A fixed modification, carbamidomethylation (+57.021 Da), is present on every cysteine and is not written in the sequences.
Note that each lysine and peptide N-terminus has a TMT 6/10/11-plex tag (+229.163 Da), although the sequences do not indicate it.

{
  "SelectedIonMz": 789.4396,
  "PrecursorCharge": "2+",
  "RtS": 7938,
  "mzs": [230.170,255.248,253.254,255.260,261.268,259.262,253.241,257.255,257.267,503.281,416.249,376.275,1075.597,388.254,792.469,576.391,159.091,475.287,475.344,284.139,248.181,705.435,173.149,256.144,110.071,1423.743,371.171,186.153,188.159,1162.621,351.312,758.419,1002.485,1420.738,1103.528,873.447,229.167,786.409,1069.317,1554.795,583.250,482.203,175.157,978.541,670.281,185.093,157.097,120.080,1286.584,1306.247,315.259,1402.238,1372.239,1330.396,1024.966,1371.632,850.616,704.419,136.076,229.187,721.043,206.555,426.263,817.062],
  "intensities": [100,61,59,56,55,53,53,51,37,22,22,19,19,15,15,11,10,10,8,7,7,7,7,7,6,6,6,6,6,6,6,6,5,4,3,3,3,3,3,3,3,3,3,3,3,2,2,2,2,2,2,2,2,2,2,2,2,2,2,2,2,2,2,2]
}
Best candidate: WSPWSETVK 99%
Modified residues: only the fixed ones
Calculated monoisotopic mass: 1576.8655 Da
Precursor mass error: -0.6 ppm
Share of listed intensity explained: 35%
Bonds covered: 8 of 8
Interpreted peaks:
376.28: y1+
475.34: y2+
576.39: y3+
705.44: y4+
792.47: y5+
978.54: y6+
1075.60: y7+
1162.62: y8+
416.25: b1+
503.28: b2+
786.41: b4+
873.45: b5+
1002.49: b6+
1103.53: b7+
388.25: a1+
475.29: a2+
758.42: a4+
371.17: int. SPW
159.09: Imm-W
230.17: cleaved tag

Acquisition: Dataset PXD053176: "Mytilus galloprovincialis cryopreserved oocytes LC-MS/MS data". The sample under study is from Mytilus galloprovincialis. Sample conditions: material: oocytes; multiplexed conditions: seawater control, DMSO 1.5 M, ethylene glycol 1.5 M, each cryoprotectant with flash freezing or monitored slow freezing; fraction: 7. Protein digestion was performed with trypsin. Tandem mass spectra were obtained on LTQ Orbitrap Elite.